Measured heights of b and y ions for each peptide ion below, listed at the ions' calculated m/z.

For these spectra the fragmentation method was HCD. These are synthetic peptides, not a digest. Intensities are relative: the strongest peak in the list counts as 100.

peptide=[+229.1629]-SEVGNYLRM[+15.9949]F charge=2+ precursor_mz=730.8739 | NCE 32
mz: 166.0863 | intensity: 3 | label: y1
mz: 313.1216 | intensity: 12 | label: y2
mz: 317.2022 | intensity: 17 | label: b1
mz: 446.2448 | intensity: 46 | label: b2
mz: 469.2228 | intensity: 3 | label: y3
mz: 545.3132 | intensity: 29 | label: b3
mz: 574.8167 | intensity: 100 | label: b8^2
mz: 602.3347 | intensity: 24 | label: b4
mz: 648.3344 | intensity: 18 | label: b9^2
mz: 716.3776 | intensity: 68 | label: b5
mz: 745.3702 | intensity: 3 | label: y5
mz: 859.4131 | intensity: 2 | label: y6
mz: 879.4410 | intensity: 65 | label: b6
mz: 916.4346 | intensity: 10 | label: y7
mz: 992.5250 | intensity: 39 | label: b7
mz: 1015.5030 | intensity: 12 | label: y8
mz: 1144.5455 | intensity: 4 | label: y9

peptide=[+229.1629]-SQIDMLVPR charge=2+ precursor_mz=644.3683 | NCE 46
mz: 175.1190 | intensity: 26 | label: y1
mz: 272.1717 | intensity: 32 | label: y2
mz: 317.2022 | intensity: 15 | label: b1
mz: 371.2401 | intensity: 5 | label: y3
mz: 445.2608 | intensity: 25 | label: b2
mz: 484.3242 | intensity: 3 | label: y4
mz: 558.3448 | intensity: 7 | label: b3
mz: 615.3647 | intensity: 33 | label: y5
mz: 673.3718 | intensity: 100 | label: b4
mz: 730.3916 | intensity: 3 | label: y6
mz: 804.4123 | intensity: 31 | label: b5
mz: 843.4757 | intensity: 1 | label: y7
mz: 917.4964 | intensity: 8 | label: b6
mz: 971.5342 | intensity: 2 | label: y8

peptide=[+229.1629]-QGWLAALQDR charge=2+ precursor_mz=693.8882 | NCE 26
mz: 175.1190 | intensity: 100 | label: y1
mz: 290.1459 | intensity: 5 | label: y2
mz: 358.2288 | intensity: 47 | label: b1
mz: 393.7271 | intensity: 3 | label: y7^2
mz: 415.2502 | intensity: 13 | label: b2
mz: 418.2045 | intensity: 5 | label: y3
mz: 531.2885 | intensity: 5 | label: y4
mz: 601.3296 | intensity: 19 | label: b3
mz: 602.3256 | intensity: 14 | label: y5
mz: 673.3628 | intensity: 18 | label: y6
mz: 714.4136 | intensity: 17 | label: b4
mz: 785.4507 | intensity: 18 | label: b5
mz: 786.4468 | intensity: 17 | label: y7
mz: 856.4879 | intensity: 20 | label: b6
mz: 969.5719 | intensity: 12 | label: b7
mz: 972.5261 | intensity: 5 | label: y8
mz: 1029.5476 | intensity: 23 | label: y9
mz: 1097.6305 | intensity: 5 | label: b8
mz: 1212.6575 | intensity: 32 | label: b9

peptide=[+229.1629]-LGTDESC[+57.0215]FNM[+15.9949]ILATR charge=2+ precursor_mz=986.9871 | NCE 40
mz: 175.1190 | intensity: 79 | label: y1
mz: 276.1666 | intensity: 13 | label: y2
mz: 343.2543 | intensity: 72 | label: b1
mz: 347.2037 | intensity: 17 | label: y3
mz: 400.2757 | intensity: 26 | label: b2
mz: 460.2878 | intensity: 21 | label: y4
mz: 501.3234 | intensity: 20 | label: b3
mz: 573.3719 | intensity: 22 | label: y5
mz: 616.3503 | intensity: 100 | label: b4
mz: 745.3929 | intensity: 41 | label: b5
mz: 832.4250 | intensity: 35 | label: b6
mz: 992.4556 | intensity: 48 | label: b7
mz: 1139.5240 | intensity: 18 | label: b8
mz: 1253.5670 | intensity: 29 | label: b9

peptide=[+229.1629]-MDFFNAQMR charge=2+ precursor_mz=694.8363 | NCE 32
mz: 175.1190 | intensity: 60 | label: y1
mz: 361.2107 | intensity: 30 | label: b1
mz: 476.2376 | intensity: 100 | label: b2
mz: 619.2980 | intensity: 10 | label: y5
mz: 623.3060 | intensity: 50 | label: b3
mz: 766.3665 | intensity: 20 | label: y6
mz: 770.3745 | intensity: 40 | label: b4
mz: 884.4174 | intensity: 50 | label: b5
mz: 913.4349 | intensity: 100 | label: y7
mz: 955.4545 | intensity: 40 | label: b6
mz: 1028.4618 | intensity: 50 | label: y8
mz: 1083.5131 | intensity: 40 | label: b7
mz: 1214.5536 | intensity: 20 | label: b8

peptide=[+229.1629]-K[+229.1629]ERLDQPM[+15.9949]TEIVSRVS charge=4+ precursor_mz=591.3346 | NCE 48
mz: 106.0499 | intensity: 5 | label: y1
mz: 205.1183 | intensity: 3 | label: y2
mz: 291.5288 | intensity: 11 | label: b3^3
mz: 294.2177 | intensity: 7 | label: b1^2
mz: 358.7390 | intensity: 9 | label: b2^2
mz: 361.2194 | intensity: 5 | label: y3
mz: 367.5658 | intensity: 100 | label: b5^3
mz: 410.2520 | intensity: 19 | label: b6^3
mz: 436.7896 | intensity: 10 | label: b3^2
mz: 442.6029 | intensity: 12 | label: b7^3
mz: 448.2514 | intensity: 20 | label: y4
mz: 493.3316 | intensity: 4 | label: b4^2
mz: 547.3198 | intensity: 30 | label: y5
mz: 550.8450 | intensity: 75 | label: b5^2
mz: 587.4281 | intensity: 6 | label: b1
mz: 614.8743 | intensity: 23 | label: b6^2
mz: 660.4039 | intensity: 20 | label: y6
mz: 663.4007 | intensity: 3 | label: b7^2
mz: 789.4465 | intensity: 10 | label: y7
mz: 890.4942 | intensity: 7 | label: y8

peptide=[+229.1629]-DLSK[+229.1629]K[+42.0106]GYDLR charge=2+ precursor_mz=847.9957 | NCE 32
mz: 175.1190 | intensity: 11 | label: y1
mz: 288.2030 | intensity: 100 | label: y2
mz: 345.1971 | intensity: 10 | label: b1
mz: 403.2299 | intensity: 2 | label: y3
mz: 458.2812 | intensity: 4 | label: b2
mz: 536.8420 | intensity: 2 | label: b5^2
mz: 545.3132 | intensity: 2 | label: b3
mz: 565.3527 | intensity: 1 | label: b6^2
mz: 619.3588 | intensity: 1 | label: y8^2
mz: 623.3148 | intensity: 3 | label: y5
mz: 646.8843 | intensity: 1 | label: b7^2
mz: 675.9008 | intensity: 26 | label: y9^2
mz: 704.3978 | intensity: 14 | label: b8^2
mz: 760.9399 | intensity: 4 | label: b9^2
mz: 793.4203 | intensity: 3 | label: y6
mz: 902.5712 | intensity: 3 | label: b4
mz: 1072.6766 | intensity: 3 | label: b5
mz: 1129.6981 | intensity: 1 | label: b6
mz: 1150.6782 | intensity: 1 | label: y7
mz: 1237.7102 | intensity: 2 | label: y8
mz: 1292.7615 | intensity: 2 | label: b7
mz: 1350.7943 | intensity: 4 | label: y9
mz: 1407.7885 | intensity: 28 | label: b8
mz: 1520.8724 | intensity: 3 | label: b9

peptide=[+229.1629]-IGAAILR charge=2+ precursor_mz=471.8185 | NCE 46
mz: 175.1190 | intensity: 89 | label: y1
mz: 272.1843 | intensity: 2 | label: y5^2
mz: 288.2030 | intensity: 11 | label: y2
mz: 343.2543 | intensity: 17 | label: b1
mz: 400.2757 | intensity: 24 | label: b2
mz: 401.2871 | intensity: 6 | label: y3
mz: 471.3128 | intensity: 95 | label: b3
mz: 472.3242 | intensity: 19 | label: y4
mz: 542.3500 | intensity: 100 | label: b4
mz: 543.3613 | intensity: 18 | label: y5
mz: 600.3828 | intensity: 16 | label: y6
mz: 655.4340 | intensity: 10 | label: b5